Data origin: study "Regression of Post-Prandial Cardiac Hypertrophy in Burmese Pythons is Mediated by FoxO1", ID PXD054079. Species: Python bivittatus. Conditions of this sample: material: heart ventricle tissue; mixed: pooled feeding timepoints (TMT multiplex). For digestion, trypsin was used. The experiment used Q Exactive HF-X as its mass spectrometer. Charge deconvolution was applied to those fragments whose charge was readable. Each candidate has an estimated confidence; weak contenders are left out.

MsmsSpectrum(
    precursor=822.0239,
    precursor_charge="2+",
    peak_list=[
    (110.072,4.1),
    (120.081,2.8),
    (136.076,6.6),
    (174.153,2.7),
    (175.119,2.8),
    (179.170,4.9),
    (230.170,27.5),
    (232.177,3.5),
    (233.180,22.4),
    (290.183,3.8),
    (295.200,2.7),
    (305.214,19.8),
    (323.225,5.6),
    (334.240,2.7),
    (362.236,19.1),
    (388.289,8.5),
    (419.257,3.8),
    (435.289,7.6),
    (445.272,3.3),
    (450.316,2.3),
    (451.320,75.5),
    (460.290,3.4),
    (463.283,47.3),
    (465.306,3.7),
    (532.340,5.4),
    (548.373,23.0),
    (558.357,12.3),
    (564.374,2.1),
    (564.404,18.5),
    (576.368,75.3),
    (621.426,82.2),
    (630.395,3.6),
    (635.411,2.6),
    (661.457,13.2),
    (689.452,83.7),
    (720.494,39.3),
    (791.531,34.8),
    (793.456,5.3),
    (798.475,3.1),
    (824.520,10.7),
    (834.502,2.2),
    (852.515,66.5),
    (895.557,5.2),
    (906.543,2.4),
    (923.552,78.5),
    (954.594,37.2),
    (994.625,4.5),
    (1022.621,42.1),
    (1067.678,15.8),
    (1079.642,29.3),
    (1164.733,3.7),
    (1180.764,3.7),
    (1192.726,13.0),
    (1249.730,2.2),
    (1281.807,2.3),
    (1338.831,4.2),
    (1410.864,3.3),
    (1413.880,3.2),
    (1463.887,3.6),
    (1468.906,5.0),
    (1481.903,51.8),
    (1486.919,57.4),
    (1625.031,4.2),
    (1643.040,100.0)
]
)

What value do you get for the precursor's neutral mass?
1642.033 Da, the result of (m/z minus 1.00728) times 2.

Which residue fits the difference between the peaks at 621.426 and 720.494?
Gap: 99.068 | Match: valine (V) | Residue mass: 99.068

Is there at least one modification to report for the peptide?
Yes, specifically a TMTpro tag on the N-terminus and a TMTpro tag on K10.

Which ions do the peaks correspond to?
136.076 is imm. Y, 305.214 is intact tag, 334.240 is a1, 362.236 is b1, 435.289 is a2, 445.272 is b2-18, 451.320 is y1, 463.283 is b2, 548.373 is a3, 558.357 is b3-18, 564.404 is y2, 576.368 is b3, 621.426 is y3, 661.457 is a4, 689.452 is b4, 720.494 is y4, 791.531 is y5, 824.520 is a5, 834.502 is b5-18, 852.515 is b5, 895.557 is a6, 923.552 is b6, 954.594 is y6, 994.625 is a7, 1022.621 is b7, 1067.678 is y7, 1079.642 is b8, 1164.733 is a9, 1180.764 is y8, 1192.726 is b9, 1281.807 is y9, 1643.040 is prec

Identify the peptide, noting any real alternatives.
[TMTpro]-GTIIYAVGIK[TMTpro]
Assignment confidence: 99%

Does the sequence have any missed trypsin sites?
None present.

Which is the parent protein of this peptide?
Collagen alpha-6(VI) chain (LOC103065903, A0A9F5IJ11), residues 946 to 955.

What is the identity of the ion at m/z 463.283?
Ion b2 is the peak at m/z 463.283: the first 2 residues (GT), charge 1+.

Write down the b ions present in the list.
b1, b2, b3, b4, b5, b6, b7, b8 and b9.